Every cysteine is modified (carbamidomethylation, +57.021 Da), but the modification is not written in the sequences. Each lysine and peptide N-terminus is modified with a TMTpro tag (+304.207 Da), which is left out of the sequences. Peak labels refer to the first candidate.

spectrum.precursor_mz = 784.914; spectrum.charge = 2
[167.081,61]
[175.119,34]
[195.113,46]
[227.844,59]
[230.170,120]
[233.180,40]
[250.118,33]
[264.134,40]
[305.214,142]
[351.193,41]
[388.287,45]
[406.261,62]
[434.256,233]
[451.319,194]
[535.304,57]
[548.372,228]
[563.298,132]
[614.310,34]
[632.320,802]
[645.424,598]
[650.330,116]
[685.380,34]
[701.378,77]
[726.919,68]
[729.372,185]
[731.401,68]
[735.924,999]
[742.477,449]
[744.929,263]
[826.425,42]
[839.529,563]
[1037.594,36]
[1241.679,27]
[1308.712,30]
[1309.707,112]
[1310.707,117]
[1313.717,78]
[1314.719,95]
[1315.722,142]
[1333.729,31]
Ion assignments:
195.113: int(PP)
305.214: whole tag
406.261: a1
434.256: b1
451.319: y1
535.304: a2
548.372: y2
563.298: b2
632.320: b3-H3PO4
645.424: y3
729.372: b4-H3PO4
735.924: precursor-H3PO4^2
742.477: y4
826.425: b5-H3PO4
839.529: y5
1037.594: y7-H3PO4
First choice: EES[Phospho]PPPPK
Estimated probability: 0.99
Theoretical neutral mass: 1567.8144 Da | Explained intensity: 73% | Residues whose order the peaks leave open: none

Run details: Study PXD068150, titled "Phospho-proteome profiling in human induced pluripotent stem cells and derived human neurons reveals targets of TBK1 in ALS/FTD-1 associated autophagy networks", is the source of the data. Sample source (organism): Homo sapiens. Sample conditions: method: TMTpro 18-plex, Orbitrap HCD MS2. The digestion used trypsin. MS2 fragmentation method: HCD.